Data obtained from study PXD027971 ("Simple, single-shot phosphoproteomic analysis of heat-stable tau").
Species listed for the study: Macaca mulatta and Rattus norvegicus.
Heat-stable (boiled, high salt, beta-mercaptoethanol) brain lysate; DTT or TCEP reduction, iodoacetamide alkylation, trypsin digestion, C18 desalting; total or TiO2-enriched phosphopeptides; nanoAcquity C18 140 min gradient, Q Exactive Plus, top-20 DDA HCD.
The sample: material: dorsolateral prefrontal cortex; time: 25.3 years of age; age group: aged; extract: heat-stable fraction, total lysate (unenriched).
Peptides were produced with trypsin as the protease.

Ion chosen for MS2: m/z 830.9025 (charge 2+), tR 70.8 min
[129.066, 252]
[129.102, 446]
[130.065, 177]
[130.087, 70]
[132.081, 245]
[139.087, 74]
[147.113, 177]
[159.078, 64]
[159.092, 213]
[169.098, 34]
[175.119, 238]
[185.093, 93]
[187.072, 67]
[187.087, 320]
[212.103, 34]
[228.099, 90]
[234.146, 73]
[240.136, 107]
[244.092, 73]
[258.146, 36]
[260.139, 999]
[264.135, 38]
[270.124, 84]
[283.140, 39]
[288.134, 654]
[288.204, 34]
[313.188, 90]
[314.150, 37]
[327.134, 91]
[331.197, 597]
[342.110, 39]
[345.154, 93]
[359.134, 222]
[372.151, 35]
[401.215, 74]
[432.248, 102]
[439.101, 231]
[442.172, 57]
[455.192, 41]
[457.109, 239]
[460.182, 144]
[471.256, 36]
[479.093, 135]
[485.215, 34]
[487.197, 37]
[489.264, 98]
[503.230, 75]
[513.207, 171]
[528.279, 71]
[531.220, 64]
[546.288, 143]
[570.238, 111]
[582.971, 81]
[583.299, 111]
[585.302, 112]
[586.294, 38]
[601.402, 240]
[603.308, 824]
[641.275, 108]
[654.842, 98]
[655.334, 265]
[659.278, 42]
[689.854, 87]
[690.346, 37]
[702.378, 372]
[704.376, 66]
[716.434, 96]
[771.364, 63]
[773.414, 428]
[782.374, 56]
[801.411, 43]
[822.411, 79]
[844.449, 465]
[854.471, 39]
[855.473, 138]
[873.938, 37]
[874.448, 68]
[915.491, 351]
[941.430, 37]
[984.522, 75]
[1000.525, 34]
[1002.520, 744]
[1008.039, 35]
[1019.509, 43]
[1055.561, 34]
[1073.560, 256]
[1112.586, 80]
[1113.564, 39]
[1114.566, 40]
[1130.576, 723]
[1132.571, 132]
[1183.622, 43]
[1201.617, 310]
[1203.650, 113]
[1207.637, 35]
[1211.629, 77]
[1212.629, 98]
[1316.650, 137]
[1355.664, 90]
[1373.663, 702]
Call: TWGDAGASAAAVGGGTPSK
P(correct): 99%
Mods: none | Molecular formula: C70H109N21O26 | Precursor error: +3.1 ppm | Bonds covered: 17 of 18 | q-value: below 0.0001 | From protein: Protein kinase cAMP-dependent type II regulatory subunit beta (PRKAR2B, F6Q503) | Location: 57-75 | Observed mass: 1659.790 Da | Stretches of unproven order: T1-W2
Explained peaks:
| m/z | ion |
|---|---|
| 129.07 | internal-AG |
| 129.10 | y1-H2O |
| 130.09 | y1-NH3 |
| 147.11 | y1 |
| 159.08 | internal-AS |
| 159.09 | immonium W |
| 185.09 | internal-PS |
| 187.07 | internal-DA |
| 234.15 | y2 |
| 244.09 | internal-GDA |
| 260.14 | a2 |
| 270.12 | b2-H2O |
| 288.13 | b2 |
| 313.19 | y3-H2O |
| 331.20 | y3 |
| 345.15 | b3 |
| 359.13 | internal-WGD |
| 432.25 | y4 |
| 442.17 | b4-H2O |
| 460.18 | b4 |
| 471.26 | y5-H2O |
| 489.26 | y5 |
| 513.21 | b5-H2O |
| 528.28 | y6-H2O |
| 531.22 | b5 |
| 546.29 | y6 |
| 585.30 | y7-H2O |
| 603.31 | y7 |
| 659.28 | b7 |
| 702.38 | y8 |
| 771.36 | y18-H2O++ |
| 773.41 | y9 |
| 844.45 | y10 |
| 915.49 | y11 |
| 1002.52 | y12 |
| 1073.56 | y13 |
| 1130.58 | y14 |
| 1201.62 | y15 |
| 1316.65 | y16 |
| 1355.66 | y17-H2O |
| 1373.66 | y17 |